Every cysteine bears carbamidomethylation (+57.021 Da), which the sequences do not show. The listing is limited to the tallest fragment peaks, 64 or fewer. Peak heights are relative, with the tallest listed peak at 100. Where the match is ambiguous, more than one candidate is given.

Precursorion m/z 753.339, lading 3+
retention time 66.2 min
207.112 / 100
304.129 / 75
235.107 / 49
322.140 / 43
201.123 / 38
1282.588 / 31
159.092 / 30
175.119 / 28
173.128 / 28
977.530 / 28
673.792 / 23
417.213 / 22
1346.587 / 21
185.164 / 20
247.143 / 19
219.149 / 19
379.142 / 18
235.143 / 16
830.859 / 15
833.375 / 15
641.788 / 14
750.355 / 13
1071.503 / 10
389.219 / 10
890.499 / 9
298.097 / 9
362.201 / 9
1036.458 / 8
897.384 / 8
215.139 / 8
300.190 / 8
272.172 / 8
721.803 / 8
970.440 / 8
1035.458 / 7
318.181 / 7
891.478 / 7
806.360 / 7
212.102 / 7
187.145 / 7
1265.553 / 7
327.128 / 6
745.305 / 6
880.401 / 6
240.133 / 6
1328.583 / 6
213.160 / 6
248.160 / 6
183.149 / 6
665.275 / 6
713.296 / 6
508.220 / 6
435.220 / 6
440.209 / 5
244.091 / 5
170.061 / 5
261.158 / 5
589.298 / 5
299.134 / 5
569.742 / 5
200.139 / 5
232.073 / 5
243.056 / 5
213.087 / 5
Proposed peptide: SFSLVFACPNTHM(+15.99)LCDNTK 0.90
PTMs: oxidation on M13
Formula: C96H148N26O31S3
Cleavages seen: 8 of 18
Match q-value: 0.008
Precursor neutral mass: 2256.995 Da
Residues the ladder does not order: S1-F2, V5-C8, P9-H12, L14-D16, T18-K19
Peak annotations:
207.112 / 100 [a2]
304.129 / 75 [b3-H2O]
235.107 / 49 [b2]
322.140 / 43 [b3]
201.123 / 38 [internal-SL]
1282.588 / 31 [y11-CH4SO]
159.092 / 30 [none]
175.119 / 28 [none]
173.128 / 28 [internal-SL-CO]
977.530 / 28 [none]
673.792 / 23 [y11++]
417.213 / 22 [b4-H2O]
1346.587 / 21 [y11]
185.164 / 20 [internal-LV-CO]
247.143 / 19 [internal-VF]
219.149 / 19 [internal-VF-CO]
379.142 / 18 [internal-FAC]
235.143 / 16 [none]
830.859 / 15 [none]
833.375 / 15 [none]
641.788 / 14 [none]
750.355 / 13 [y6]
1071.503 / 10 [none]
389.219 / 10 [none]
890.499 / 9 [none]
298.097 / 9 [none]
362.201 / 9 [y3]
1036.458 / 8 [none]
897.384 / 8 [y7]
215.139 / 8 [none]
300.190 / 8 [internal-SLV]
272.172 / 8 [none]
721.803 / 8 [none]
970.440 / 8 [y8-CH4SO]
1035.458 / 7 [none]
318.181 / 7 [internal-VFA]
891.478 / 7 [none]
806.360 / 7 [none]
212.102 / 7 [internal-PN]
187.145 / 7 [none]
1265.553 / 7 [none]
327.128 / 6 [none]
745.305 / 6 [y12-NH3++]
880.401 / 6 [none]
240.133 / 6 [none]
1328.583 / 6 [y11-H2O]
213.160 / 6 [internal-LV]
248.160 / 6 [y2]
183.149 / 6 [none]
665.275 / 6 [y11-NH3++]
713.296 / 6 [none]
508.220 / 6 [none]
435.220 / 6 [b4]
440.209 / 5 [none]
244.091 / 5 [none]
170.061 / 5 [none]
261.158 / 5 [none]
589.298 / 5 [none]
299.134 / 5 [none]
569.742 / 5 [none]
200.139 / 5 [none]
232.073 / 5 [internal-AC]
243.056 / 5 [none]
213.087 / 5 [none]

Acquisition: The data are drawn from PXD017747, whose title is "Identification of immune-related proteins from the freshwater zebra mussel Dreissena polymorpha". The material is from Dreissena polymorpha. Digestion enzyme: trypsin. Instrument = Q Exactive HF.